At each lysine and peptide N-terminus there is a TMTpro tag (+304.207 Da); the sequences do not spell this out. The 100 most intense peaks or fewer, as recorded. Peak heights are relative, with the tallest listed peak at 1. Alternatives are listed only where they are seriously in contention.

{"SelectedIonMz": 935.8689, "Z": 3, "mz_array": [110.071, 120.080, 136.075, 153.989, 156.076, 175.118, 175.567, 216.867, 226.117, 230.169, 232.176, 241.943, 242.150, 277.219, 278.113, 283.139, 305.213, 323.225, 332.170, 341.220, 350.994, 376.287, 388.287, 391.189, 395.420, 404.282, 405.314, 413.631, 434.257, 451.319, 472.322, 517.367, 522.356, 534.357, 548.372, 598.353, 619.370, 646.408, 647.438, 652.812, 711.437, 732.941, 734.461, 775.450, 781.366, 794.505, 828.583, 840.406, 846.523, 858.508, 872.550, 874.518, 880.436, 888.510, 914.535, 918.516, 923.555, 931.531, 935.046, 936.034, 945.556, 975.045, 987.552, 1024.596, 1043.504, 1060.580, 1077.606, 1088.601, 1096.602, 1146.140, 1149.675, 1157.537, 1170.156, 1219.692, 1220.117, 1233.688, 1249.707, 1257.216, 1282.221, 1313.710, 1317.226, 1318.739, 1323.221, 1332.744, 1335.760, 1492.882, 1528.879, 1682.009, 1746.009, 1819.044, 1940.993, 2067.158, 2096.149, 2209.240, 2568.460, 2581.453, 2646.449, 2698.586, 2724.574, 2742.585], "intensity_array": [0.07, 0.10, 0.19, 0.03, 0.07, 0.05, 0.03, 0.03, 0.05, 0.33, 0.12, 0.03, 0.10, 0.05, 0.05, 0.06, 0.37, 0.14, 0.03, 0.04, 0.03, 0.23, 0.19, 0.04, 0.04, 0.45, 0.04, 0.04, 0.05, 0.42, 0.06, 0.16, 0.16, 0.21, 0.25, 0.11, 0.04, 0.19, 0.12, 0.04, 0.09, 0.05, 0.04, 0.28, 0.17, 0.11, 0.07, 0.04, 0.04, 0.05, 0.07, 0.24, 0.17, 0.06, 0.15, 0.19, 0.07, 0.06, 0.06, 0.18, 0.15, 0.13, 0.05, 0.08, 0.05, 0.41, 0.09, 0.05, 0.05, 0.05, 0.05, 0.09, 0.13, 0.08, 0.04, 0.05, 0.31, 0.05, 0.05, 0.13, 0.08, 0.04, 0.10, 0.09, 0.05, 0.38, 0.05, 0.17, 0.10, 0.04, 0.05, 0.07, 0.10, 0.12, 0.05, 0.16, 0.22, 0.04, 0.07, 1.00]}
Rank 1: VLEEVADKPQTEFLM[+15.9949]K
Match probability: 99%
Close rivals: none close
Elemental formula: C108[13C]21H212N22[15N]6O37S
Explained intensity: 44%
Backbone bonds with an ion: 14 of 15
From protein: Tripartite motif-containing protein 72 (Trim72, Q1XH17)
Species: Mus musculus
Neutral mass: 2804.585 Da
Fragment ions: 120.08: F immonium; 305.21: tag ion; 376.29: a1+; 404.28: b1+; 451.32: y1+; 517.37: b2+; 534.36: y2-CH4SO+; 598.35: y2+; 619.37: internal ADK; 646.41: b3+; 647.44: y3-CH4SO+; 711.44: y3+; 775.45: b4+; 794.51: y4-CH4SO+; 846.52: a5+; 858.51: y4+; 874.52: b5+; 914.54: precursor-CH4SO+++; 923.56: y5-CH4SO+; 945.56: b6+; 987.55: y5+; 1024.60: y6-CH4SO+; 1060.58: b7+; 1088.60: y6+; 1249.71: y8-CH4SO+; 1313.71: y8+; 1492.88: b8+; 1682.01: y9-CH4SO+; 1746.01: y9+; 1819.04: b11+

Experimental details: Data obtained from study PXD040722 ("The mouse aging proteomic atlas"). Sample species: Mus musculus. Conditions of this sample: strain: C57BL/6J; genotype: wild type; mixed in run: ages 6, 15, 24 and 30 months. Digestion enzyme: trypsin. Instrument = Orbitrap Fusion Lumos.